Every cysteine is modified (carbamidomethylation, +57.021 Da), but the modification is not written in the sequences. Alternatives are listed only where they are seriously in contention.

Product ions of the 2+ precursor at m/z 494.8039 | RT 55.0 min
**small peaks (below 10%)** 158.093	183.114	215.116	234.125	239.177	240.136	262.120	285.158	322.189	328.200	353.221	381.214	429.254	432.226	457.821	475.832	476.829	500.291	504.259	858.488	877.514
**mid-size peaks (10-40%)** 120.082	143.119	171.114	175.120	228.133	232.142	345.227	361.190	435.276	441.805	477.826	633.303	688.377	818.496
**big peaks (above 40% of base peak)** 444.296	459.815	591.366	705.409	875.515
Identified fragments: 175.12 is y1 +R, 232.14 is y2 +G, 345.23 is y3 +L, 444.30 is y4 +V, 591.37 is y5 +F, 705.41 is y6 +N, 818.50 is y7 +I, 875.52 is y8 +G, 171.11 is b2 +IG, 158.09 is y1-NH3, 215.12 is y2-NH3, 328.20 is y3-NH3, 688.38 is y6-NH3, 858.49 is y8-NH3, 381.21 is b4-NH3, 143.12 is a2, 234.13 is internal NF-CO, 262.12 is internal NF, 285.16 is internal GIN, 361.19 is internal NFV, 432.23 is internal GINF, 120.08 is imm. F
Rank 1: IGINFVLGR - 0.99
Formula: C46H77N13O11 | Error: +6.8 ppm | Matched intensity: 70% | Neutral mass: 987.593 Da

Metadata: Taxonomy: Homo sapiens. These are HCD spectra.